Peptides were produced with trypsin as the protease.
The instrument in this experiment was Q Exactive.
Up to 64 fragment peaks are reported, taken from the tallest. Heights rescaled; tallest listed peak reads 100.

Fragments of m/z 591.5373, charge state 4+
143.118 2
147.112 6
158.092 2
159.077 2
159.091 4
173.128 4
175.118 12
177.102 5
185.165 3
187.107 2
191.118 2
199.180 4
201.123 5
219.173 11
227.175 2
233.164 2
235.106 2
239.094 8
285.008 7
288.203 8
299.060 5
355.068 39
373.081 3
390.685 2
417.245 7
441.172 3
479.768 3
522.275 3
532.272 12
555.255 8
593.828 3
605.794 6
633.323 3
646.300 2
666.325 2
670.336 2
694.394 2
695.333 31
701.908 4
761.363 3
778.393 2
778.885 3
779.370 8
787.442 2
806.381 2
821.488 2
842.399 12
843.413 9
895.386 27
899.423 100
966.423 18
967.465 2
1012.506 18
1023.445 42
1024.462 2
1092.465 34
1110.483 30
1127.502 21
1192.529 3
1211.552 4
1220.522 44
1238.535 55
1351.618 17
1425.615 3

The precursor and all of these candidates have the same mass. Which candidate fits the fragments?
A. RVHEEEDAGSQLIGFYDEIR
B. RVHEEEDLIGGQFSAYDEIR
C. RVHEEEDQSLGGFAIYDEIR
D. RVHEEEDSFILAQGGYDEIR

A, peptide RVHEEEDAGSQLIGFYDEIR. Matched b and y ions: 17 for A, 8 for B, 10 for C and 9 for D.

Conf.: confident
Peak labels:
y1	175.118
y2	288.203
y3	417.245
y4	532.272
y5	695.333
y6	842.399
y7	899.423
y8	1012.506
b4	522.275
b6^2	390.685
b7	895.386
b8	966.423
b9	1023.445
b10	1110.483
b11	1238.535
b12	1351.618
b14^2	761.363
y1-NH3	158.092
b10-H2O	1092.465
b11-H2O	1220.522
int LI-CO	199.180
int LI	227.175